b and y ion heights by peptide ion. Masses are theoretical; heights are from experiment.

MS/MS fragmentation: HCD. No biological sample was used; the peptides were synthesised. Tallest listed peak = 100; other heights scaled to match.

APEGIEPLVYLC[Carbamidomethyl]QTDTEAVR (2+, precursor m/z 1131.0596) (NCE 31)
169.10/18 b2
175.12/20 y1
274.19/2 y2
298.14/13 b3
345.22/13 y3
355.16/26 b4
468.25/28 b5
474.27/5 y4
575.31/33 y5
597.29/58 b6
690.34/8 y6
694.34/6 b7
791.39/11 y7
807.42/12 b8
832.92/8 y14++
906.49/16 b9
919.45/10 y8
1069.56/4 b10
1079.48/39 y9
1095.54/3 y19++
1182.64/3 b11
1192.56/35 y10
1355.63/77 y11
1454.69/27 y12
1567.78/7 y13
1664.83/100 y14
1793.87/23 y15
1906.96/2 y16
1963.98/3 y17

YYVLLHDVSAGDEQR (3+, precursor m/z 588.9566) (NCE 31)
175.12/9 y1
303.18/25 y2
327.13/58 b2
338.16/2 y6++
426.20/11 b3
432.22/31 y3
452.73/5 b7++
539.29/2 b4
547.25/11 y4
557.25/100 y10++
604.27/53 y5
613.79/35 y11++
670.33/31 y12++
675.31/40 y6
719.87/91 y13++
762.34/85 y7
801.40/29 y14++
861.41/44 y8
904.46/7 b7
976.43/73 y9
1003.52/2 b8
1090.56/2 b9
1113.49/31 y10
1226.58/7 y11

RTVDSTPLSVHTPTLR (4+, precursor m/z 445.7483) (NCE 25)
175.12/2 y1
243.66/3 y4++
258.16/2 b2
294.18/2 y5++
357.22/8 b3
362.71/5 y6++
374.22/29 y10+++
407.90/2 y11+++
412.24/2 y7++
455.76/18 y8++
472.25/24 b4
486.30/22 y4
512.30/18 y9++
559.28/27 b5
560.83/100 y10++
587.35/9 y5
611.35/2 y11++
660.33/25 b6
724.41/13 y6
823.48/2 y7
910.51/7 y8

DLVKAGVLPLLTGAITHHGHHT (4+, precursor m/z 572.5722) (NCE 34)
120.07/9 y1
229.12/38 b2
257.12/48 y2
294.64/4 y5++
328.19/11 b3
342.21/3 b7++
363.16/7 y6++
390.19/2 y11+++
394.18/9 y3
398.75/10 b8++
413.69/11 y7++
427.89/1 y12+++
447.28/30 b9++
451.20/17 y4
470.23/10 y8++
497.93/58 y14+++
505.75/10 y9++
527.32/7 b5
534.26/65 y10++
535.63/1 y15+++
584.34/14 b6
584.78/100 y11++
588.26/22 y5
641.33/78 y12++
683.41/60 b7
687.06/1 y20+++
697.87/28 y13++
725.32/11 y6
746.39/44 y14++
796.49/58 b8
826.37/16 y7
893.55/1 b9
939.45/5 y8
1006.63/15 b10
1010.49/2 y9
1067.51/7 y10
1168.56/5 y11

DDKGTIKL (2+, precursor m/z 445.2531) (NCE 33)
132.10/69 y1
231.06/14 b2
260.20/100 y2
330.23/32 y6++
359.16/15 b3
373.28/10 y3
379.71/9 b7++
387.74/46 y7++
416.18/26 b4
474.33/6 y4
517.23/82 b5
531.35/67 y5
630.31/67 b6
659.45/27 y6
758.40/15 b7
774.47/6 y7

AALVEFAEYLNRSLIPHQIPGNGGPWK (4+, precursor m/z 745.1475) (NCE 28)
143.08/24 b2
147.11/11 y1
256.17/96 b3
355.23/18 b4
406.71/5 y8++
430.24/5 y3
484.28/7 b5
487.27/4 y4
544.29/4 y5
595.81/11 y11++
624.34/5 y17+++
631.34/4 b6
644.33/76 y12++
662.03/4 y18+++
689.36/4 b12++
700.88/7 y13++
702.38/2 b7
715.35/5 y7
716.39/9 y19+++
732.88/2 b13++
759.40/9 y20+++
783.08/27 y21+++
812.40/100 y8
832.10/49 y22+++
875.12/100 y23+++
894.49/4 b16++
908.14/53 y24+++
925.49/25 y9
936.01/2 y17++
945.84/13 y25+++
969.52/4 y26+++
992.55/4 y18++
1053.55/16 y10
1074.08/4 y19++
1138.60/4 y20++
1174.12/4 y21++
1190.61/5 y11
1247.65/2 y22++
1287.66/16 y12

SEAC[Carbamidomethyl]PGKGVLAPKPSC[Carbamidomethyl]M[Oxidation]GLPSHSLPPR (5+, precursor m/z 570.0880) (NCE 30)
175.12/13 y1
217.08/100 b2
272.17/2 y2
288.12/19 b3
353.70/22 y6++
369.22/47 y3
394.17/5 b8++
397.22/6 y7++
443.71/2 b9++
445.75/47 y8++
448.15/7 b4
482.31/19 y4
500.25/2 b10++
517.92/18 y14+++
560.62/3 y15+++
569.34/47 y5
592.97/38 y16+++
604.32/7 y11++
616.65/14 y17+++
654.34/29 y18+++
687.36/5 y19+++
706.40/19 y6
727.85/5 y13++
749.07/2 y21+++
768.08/3 y22+++
776.37/71 y14++
787.34/17 b8
793.43/5 y7
800.43/38 y23+++
840.42/3 y15++
886.41/14 b9
888.95/14 y16++
890.48/68 y8
924.47/6 y17++
981.01/7 y18++
1059.05/2 y20++
1060.59/6 y10

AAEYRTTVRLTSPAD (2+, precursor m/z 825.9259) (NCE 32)
143.08/7 b2
272.12/7 b3
302.13/43 y3
389.17/14 y4
524.78/14 b9++
591.29/7 b5
675.36/14 b12++
690.37/100 y12++
759.40/29 y7
959.52/7 y9
1060.56/21 y10

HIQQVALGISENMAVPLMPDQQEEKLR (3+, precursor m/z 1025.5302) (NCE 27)
175.12/9 y1
251.15/16 b2
288.20/3 y2
379.21/3 b3
416.30/5 y3
424.24/5 b8++
480.78/9 b9++
507.27/7 b4
524.30/7 b10++
545.34/3 y4
571.79/19 y9++
588.82/1 b11++
606.34/22 b5
637.31/12 y10++
645.84/11 b12++
677.37/20 b6
711.36/50 b13++
742.38/58 y12++
746.88/8 b14++
790.46/30 b7
796.42/2 b15++
827.44/2 y14++
847.48/18 b8
930.50/11 y7
960.56/42 b9
1045.53/3 y8
1047.59/6 b10
1058.01/2 y18++
1142.58/60 y9
1176.64/6 b11
1199.61/1 y21++
1235.13/1 y22++
1273.62/12 y10
1284.66/1 y23++
1290.68/7 b12
1386.70/3 y11
1412.72/3 y25++
1421.72/3 b13
1483.76/100 y12
1492.76/10 b14
1582.83/6 y13
1591.83/20 b15
1653.86/3 y14